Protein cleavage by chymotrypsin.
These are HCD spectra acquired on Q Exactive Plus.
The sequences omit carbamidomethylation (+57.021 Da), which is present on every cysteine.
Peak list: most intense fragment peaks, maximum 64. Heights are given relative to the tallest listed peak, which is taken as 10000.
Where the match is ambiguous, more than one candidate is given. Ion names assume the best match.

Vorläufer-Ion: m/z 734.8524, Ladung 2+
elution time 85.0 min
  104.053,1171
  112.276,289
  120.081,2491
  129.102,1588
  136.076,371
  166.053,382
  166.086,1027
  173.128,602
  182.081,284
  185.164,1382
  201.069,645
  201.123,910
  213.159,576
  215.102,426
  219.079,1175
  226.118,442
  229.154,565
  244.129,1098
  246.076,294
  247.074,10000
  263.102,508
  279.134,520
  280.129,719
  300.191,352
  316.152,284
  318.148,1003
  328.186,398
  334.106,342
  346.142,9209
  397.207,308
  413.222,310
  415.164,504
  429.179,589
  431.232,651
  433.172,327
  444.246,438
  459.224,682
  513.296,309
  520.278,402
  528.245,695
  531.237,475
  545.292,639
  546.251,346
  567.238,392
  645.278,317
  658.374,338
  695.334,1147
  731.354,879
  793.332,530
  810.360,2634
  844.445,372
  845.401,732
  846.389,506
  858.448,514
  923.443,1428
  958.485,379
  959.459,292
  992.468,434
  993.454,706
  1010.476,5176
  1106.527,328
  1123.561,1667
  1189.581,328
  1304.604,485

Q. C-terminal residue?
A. Phenylalanine (F).

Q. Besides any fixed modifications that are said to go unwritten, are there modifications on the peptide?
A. The answer is no.

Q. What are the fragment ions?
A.
ion	m/z
y1+ +F	166.086
y2+ +N	280.129
y5+ +TGE	567.238
y6+ +K	695.334
y7+ +D	810.360
y8+ +I	923.443
y9+ +S	1010.476
y10+ +I	1123.561
b2+ +MD	247.074
b3+ +V	346.142
b4+ +I	459.224
b11+	1189.581
y2-NH3+	263.102
y7-NH3+	793.332
y9-H2O+	992.468
y9-NH3+	993.454
y10-NH3+	1106.527
b5-H2O+	528.245
a2+	219.079
a3+	318.148
a4+	431.232
IS-CO internal	173.128
VI-CO internal	185.164
IS internal	201.123
VI internal	213.159
DV internal	215.102
DK internal	244.129
VIS internal	300.191
SID internal	316.152
DVI internal	328.186
SIDK internal	444.246
immonium M	104.053
immonium F	120.081

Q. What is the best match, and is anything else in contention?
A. MDVISIDKTGENF
Conf.: 99%

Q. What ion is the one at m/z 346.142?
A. It is b3+ at m/z 346.142: the first 3 residues (MDV), charge 1+.